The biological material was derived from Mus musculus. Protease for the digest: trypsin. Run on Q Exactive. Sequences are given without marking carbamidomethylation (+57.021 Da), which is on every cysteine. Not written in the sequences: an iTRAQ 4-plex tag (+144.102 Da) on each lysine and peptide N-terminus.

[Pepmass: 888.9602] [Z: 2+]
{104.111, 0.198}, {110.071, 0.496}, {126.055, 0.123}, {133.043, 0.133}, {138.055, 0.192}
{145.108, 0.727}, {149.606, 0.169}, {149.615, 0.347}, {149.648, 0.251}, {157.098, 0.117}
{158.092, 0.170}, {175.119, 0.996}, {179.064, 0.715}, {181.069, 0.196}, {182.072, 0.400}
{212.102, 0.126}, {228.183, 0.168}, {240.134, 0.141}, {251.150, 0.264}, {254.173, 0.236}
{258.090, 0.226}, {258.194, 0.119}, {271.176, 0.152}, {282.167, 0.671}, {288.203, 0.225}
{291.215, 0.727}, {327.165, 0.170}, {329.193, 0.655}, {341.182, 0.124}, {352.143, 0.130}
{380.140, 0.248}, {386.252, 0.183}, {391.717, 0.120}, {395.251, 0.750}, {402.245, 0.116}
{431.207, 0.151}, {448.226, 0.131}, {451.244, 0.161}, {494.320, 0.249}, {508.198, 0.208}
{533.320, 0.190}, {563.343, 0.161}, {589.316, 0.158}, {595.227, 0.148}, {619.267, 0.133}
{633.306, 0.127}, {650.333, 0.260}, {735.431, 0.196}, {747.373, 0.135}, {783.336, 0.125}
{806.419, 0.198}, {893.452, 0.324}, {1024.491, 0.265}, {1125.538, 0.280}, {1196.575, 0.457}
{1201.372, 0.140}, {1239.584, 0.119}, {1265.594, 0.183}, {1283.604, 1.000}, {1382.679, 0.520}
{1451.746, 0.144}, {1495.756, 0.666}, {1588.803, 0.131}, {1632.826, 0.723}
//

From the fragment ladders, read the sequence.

Precursor m/z 888.9602, charge 2+, neutral mass 1775.906 Da.

The y series is read from the C-terminus and starts from water plus a proton (19.018):
y1 175.119: +156.101 = R
y2 288.203: +113.084 = L/I
y3 448.226: +160.023 = C(+57.02)
y5 650.333: +202.107 = tentatively T + T
y? 806.419: +156.086 = a gap that could be R, or G + V
y? 893.452: +87.033 = S
y? 1024.491: +131.039 = M
y? 1125.538: +101.047 = T
y? 1196.575: +71.037 = A
y? 1283.604: +87.029 = S
y? 1382.679: +99.075 = V
y? 1495.756: +113.077 = L/I
Whole peptide (MH+) minus the last y ion: 281.16 = H with the terminal +144.10

Stepping through the b ions from the N-terminus, beginning from a proton (1.007):
b1 282.167: +281.160 = H with the terminal +144.10
b2 395.251: +113.084 = L/I
b3 494.320: +99.069 = V

These singly charged ions give only part of the sequence: HLVSATMS[156.086 Da][202.107 Da]CLR. I and L are not distinguished.

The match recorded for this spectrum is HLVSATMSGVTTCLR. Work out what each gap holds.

GV weighs 156.090, for the gap of 156.086.
TT weighs 202.095, for the gap of 202.107.
Total: 1775.914 Da calculated, 1775.906 Da from the precursor.

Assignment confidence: 99%
Interpreted peaks:
mz,ion
110.071,H immonium
133.043,C(cam) immonium
145.108,whole tag
157.098,GV internal
158.092,y1-NH3
175.119,y1
254.173,a1
271.176,y2-NH3
282.167,b1
288.203,y2
395.251,b2
431.207,y3-NH3
448.226,y3
494.320,b3
563.343,b4-H2O
633.306,y5-NH3
650.333,y5
735.431,b6-H2O
806.419,y7
893.452,y8
1024.491,y9
1125.538,y10
1196.575,y11
1265.594,y12-H2O
1283.604,y12
1382.679,y13
1495.756,y14